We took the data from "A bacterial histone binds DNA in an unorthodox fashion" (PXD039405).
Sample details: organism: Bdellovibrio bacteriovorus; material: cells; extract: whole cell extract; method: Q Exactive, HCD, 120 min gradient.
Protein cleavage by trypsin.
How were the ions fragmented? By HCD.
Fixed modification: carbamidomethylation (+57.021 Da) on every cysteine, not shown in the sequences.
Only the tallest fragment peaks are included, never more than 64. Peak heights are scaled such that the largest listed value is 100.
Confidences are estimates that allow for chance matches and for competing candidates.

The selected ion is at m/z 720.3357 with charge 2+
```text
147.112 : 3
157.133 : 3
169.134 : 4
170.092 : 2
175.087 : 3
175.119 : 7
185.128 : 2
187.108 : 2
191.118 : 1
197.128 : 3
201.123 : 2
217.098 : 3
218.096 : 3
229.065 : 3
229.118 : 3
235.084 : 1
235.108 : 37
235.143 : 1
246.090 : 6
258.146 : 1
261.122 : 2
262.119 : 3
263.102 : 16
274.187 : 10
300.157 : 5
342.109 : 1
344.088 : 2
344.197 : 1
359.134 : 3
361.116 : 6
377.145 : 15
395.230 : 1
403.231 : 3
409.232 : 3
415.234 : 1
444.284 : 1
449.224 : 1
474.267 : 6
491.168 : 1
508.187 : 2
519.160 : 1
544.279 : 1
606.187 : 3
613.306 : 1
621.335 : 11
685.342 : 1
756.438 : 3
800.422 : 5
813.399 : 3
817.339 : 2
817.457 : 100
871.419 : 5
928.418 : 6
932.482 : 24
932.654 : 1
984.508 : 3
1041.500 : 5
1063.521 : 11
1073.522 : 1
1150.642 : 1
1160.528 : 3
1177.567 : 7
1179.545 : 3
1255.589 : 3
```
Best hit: DFNMDPVFAEVR
Certainty: 0.99
Error: +1.2 ppm
Matched intensity: 78%
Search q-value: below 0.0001
Protein match: ABC transporter (B9G79_08140, A0A1Z3N7T1)
Location: 194-205
Protein's organism: Bdellovibrio bacteriovorus
Measured neutral mass: 1438.657 Da
Residues the ladder does not order: D1-F2, P6-V7
Annotation:
817.457	y7+
235.108	a2+
932.482	y8+
263.102	b2+
377.145	b3+
621.335	y5+
1063.521	y9+
274.187	y2+
175.119	y1+
1177.567	y10+
246.090	internal NM
474.267	y4+
361.116	internal NMD
300.157	internal AEV
169.134	internal PV-CO
262.119	internal FN
409.232	y7++
229.118	internal EV
218.096	internal NM-CO
197.128	internal PV
606.187	b5-NH3+
359.134	b3-H2O+
403.231	y3+
508.187	b4+
201.123	internal EV-CO
544.279	internal PVFAE
344.197	internal PVF
415.234	internal PVFA